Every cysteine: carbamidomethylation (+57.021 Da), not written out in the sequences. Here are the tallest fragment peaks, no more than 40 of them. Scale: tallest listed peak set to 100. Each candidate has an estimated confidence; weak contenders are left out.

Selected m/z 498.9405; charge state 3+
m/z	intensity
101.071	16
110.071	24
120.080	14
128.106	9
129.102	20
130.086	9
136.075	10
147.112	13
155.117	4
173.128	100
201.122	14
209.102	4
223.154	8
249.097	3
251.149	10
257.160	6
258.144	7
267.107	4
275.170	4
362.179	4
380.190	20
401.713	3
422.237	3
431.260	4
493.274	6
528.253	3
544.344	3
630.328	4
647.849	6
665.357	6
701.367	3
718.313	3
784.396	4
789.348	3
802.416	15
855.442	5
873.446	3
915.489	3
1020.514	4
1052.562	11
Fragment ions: 147.112 y1 +K, 802.416 y6, 401.713 y6++, 915.489 y7 +L, 1052.562 y8 +H, 647.849 y10++ +NK, 201.122 b2 +TV, 129.102 y1-H2O, 130.086 y1-NH3, 258.144 y2-H2O, 784.396 y6-H2O, 173.128 a2, 493.274 precursor-NH3+++, 223.154 int HL-CO, 249.097 int EH-H2O, 251.149 int HL, 267.107 int EH, 110.071 imm(H), 120.080 imm(F)
Top hit: TVNKHLEHIFEK [90%]
Calculated mass: 1493.7991 Da
Mass error: +0.4 ppm
Bonds covered: 5 of 11
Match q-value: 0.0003
Precursor neutral mass: 1493.800 Da

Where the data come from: The peptides result from digestion with trypsin. The experiment used Q Exactive as its mass spectrometer. Processing: isotope clusters collapsed and converted to charge 1; other peaks left as measured.